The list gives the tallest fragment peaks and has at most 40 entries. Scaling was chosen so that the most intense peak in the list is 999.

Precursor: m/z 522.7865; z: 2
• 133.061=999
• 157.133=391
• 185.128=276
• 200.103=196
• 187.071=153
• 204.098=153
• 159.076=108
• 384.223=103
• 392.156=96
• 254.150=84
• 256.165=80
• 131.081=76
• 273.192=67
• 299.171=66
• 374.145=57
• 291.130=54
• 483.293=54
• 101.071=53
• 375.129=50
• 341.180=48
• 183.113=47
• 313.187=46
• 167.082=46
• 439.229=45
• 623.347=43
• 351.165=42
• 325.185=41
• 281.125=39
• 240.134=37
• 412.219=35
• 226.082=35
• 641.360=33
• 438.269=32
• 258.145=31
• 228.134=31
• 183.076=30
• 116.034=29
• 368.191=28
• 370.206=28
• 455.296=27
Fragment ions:
* 133.061 = y(1)
* 204.098 = y(2)
* 291.130 = y(3)
* 185.128 = b(2)
* 256.165 = b(3)
* 384.223 = b(4)
* 483.293 = b(5)
* 641.360 = b(7)
* 116.034 = y(1)-NH3
* 187.071 = y(2)-NH3
* 623.347 = b(7)-H2O
* 157.133 = a(2)
* 455.296 = a(5)
* 131.081 = internal GT-CO
* 159.076 = internal GT
* 200.103 = internal AQ
* 228.134 = internal QV
* 240.134 = internal VGT-H2O
* 258.145 = internal VGT
* 299.171 = internal AQV
* 313.187 = internal IAQ
* 101.071 = imm Q
Candidate: AIAQVGTISAN
P(correct): 99%
Modified residues: none
Formula: C44H77N13O16
Calculated mass: 1043.5611 Da
Error: -2.6 ppm
Bonds covered: 8 of 10
Stretches of unproven order: A1-I2, G6-T7

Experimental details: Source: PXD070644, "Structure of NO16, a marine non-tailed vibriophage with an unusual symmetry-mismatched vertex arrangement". Organisms in this study: Vibrio anguillarum and Elsinorevirus NO16. Recorded for this sample: material: SDS-PAGE gel band (60 kDa) of purified phage preparation; extract: in-gel trypsin digestion. Enzyme: trypsin. Instrument and fragmentation method: Orbitrap Exploris 240, HCD.